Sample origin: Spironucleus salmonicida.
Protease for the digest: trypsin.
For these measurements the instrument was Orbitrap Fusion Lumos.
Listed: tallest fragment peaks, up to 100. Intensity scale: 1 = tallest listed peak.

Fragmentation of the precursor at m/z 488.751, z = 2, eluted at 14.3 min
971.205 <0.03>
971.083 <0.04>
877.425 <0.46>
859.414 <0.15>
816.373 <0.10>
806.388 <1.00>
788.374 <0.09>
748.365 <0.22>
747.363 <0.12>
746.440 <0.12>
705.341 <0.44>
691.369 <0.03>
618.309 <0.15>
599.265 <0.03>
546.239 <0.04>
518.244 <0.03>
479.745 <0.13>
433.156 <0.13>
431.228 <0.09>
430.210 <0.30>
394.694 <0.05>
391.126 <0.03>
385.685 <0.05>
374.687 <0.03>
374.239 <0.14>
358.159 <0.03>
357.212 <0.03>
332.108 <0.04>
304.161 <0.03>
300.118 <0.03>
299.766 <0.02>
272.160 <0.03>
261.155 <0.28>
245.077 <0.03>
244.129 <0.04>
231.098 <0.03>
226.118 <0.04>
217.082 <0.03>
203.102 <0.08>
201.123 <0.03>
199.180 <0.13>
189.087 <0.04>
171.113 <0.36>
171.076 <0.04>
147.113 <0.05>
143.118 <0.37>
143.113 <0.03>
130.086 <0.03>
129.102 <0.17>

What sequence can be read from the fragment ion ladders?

Charge 2+ and m/z 488.751 put the neutral mass of the precursor at 975.487 Da.

y series, C-terminal end first, starting from the mass of water plus a proton (19.018):
y1 147.113: +128.095 = K
y2 261.155: +114.042 = N
y3 374.239: +113.084 = L/I
y5 618.309: +244.070 = possibly D + E, or M(+15.99) + P
y6 705.341: +87.032 = S
y7 806.388: +101.047 = T
y8 877.425: +71.037 = A
Whole peptide (MH+) minus the last y ion: 99.07 = V

In the b series, reading runs from the N-terminus and begins at a proton (1.007):
b2 171.113: +170.106 = possibly A + V, or G + L/I
b3 272.160: +101.047 = T

Result: VATS{244.070}LNK, incomplete where a mass is shown. Read L as L or I.

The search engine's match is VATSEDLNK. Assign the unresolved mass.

244.070: ED, 244.070 by calculation
Total: 975.487 Da calculated, 975.487 Da from the precursor.

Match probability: 99%
Annotated peaks: 147.113 -> y1 +K, 261.155 -> y2 +N, 374.239 -> y3 +L, 618.309 -> y5 +ED, 705.341 -> y6 +S, 806.388 -> y7 +T, 877.425 -> y8 +A, 171.113 -> b2 +VA, 272.160 -> b3 +T, 129.102 -> y1-H2O, 130.086 -> y1-NH3, 244.129 -> y2-NH3, 357.212 -> y3-NH3, 788.374 -> y7-H2O, 394.694 -> y7-H2O++, 859.414 -> y8-H2O, 430.210 -> y8-H2O++, 143.118 -> a2, 479.745 -> precursor-H2O++, 171.076 -> TS-H2O internal, 189.087 -> TS internal, 217.082 -> SE internal, 245.077 -> ED internal, 332.108 -> SED internal, 358.159 -> EDL internal, 433.156 -> TSED internal